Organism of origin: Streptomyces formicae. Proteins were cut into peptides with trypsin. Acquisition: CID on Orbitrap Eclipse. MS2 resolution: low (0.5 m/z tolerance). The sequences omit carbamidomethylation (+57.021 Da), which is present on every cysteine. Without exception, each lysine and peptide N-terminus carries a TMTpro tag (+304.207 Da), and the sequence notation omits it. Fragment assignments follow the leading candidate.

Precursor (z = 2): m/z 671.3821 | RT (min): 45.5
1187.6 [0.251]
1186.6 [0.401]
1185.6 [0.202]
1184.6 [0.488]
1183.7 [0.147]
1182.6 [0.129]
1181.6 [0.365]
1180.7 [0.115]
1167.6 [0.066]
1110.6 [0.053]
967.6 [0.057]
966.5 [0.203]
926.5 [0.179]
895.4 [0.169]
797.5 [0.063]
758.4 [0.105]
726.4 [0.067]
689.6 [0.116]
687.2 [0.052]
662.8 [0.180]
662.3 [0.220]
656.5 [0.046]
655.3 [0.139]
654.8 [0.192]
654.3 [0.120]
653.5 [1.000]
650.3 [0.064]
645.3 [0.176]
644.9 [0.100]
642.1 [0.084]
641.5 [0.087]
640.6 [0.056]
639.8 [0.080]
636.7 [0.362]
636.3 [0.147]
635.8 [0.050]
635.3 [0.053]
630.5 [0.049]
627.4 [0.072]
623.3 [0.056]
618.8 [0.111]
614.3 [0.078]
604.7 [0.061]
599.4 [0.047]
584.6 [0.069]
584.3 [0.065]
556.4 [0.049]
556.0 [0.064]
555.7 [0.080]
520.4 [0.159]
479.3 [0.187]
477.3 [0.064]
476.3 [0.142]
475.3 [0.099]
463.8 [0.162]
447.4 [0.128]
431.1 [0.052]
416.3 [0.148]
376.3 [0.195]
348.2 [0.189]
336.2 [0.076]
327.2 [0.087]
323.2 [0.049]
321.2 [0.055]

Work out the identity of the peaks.
348.2 (a1); 376.3 (b1); 416.3 (y4); 447.4 (b2); 463.8 (b7^2); 520.4 (b8^2); 556.4 (a3); 627.4 (a4); 655.3 (b4); 656.5 (b4 13C); 662.3 (precursor-H2O^2); 726.4 (b5); 758.4 (y8); 797.5 (b6); 895.4 (y9); 926.5 (b7); 966.5 (y10); 967.6 (y10 13C); 1110.6 (b9); 1167.6 (b10)

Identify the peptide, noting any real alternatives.
AAHAAAELAGR 99%